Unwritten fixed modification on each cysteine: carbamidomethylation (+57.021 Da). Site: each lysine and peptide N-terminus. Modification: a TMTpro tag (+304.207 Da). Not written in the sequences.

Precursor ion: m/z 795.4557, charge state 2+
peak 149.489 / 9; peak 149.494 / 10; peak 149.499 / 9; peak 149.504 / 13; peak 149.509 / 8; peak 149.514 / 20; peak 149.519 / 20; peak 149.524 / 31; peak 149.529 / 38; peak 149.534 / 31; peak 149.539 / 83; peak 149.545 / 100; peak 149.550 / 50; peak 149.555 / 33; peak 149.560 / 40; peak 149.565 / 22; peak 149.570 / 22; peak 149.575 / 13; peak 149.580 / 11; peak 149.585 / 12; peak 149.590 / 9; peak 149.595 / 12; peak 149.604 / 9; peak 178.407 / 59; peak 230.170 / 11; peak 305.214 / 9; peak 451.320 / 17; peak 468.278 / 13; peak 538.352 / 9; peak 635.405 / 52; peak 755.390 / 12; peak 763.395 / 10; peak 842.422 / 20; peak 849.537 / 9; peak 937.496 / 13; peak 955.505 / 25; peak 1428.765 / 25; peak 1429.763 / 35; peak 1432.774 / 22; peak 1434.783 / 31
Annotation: y1 +K 451.320; y2 +S 538.352; y3 +P 635.405; b1 +Y 468.278; b4 +ASE 755.390; b5 +S 842.422; b6 +L 955.505; b6-H2O 937.496; tag ion 305.214
Peptide call: YASESLPSK (confidence 99%)
Elemental formula: C59[13C]14H118N12[15N]4O22; Monoisotopic mass: 1588.8958 Da; Cleavage: one end was not made by the enzyme

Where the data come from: Sample organism: Homo sapiens. Sample conditions: strain: HCT116; material: cell lysate; extract: soluble fraction after 48-58 °C heat gradient; multiplexed treatments: water control, O-acetyl-ADP-ribose, ADP-ribose, nicotinamide, NAD, AMP (1 mM each). enzyme=trypsin. The instrument in this experiment was Orbitrap Fusion Lumos; ions were fragmented by HCD.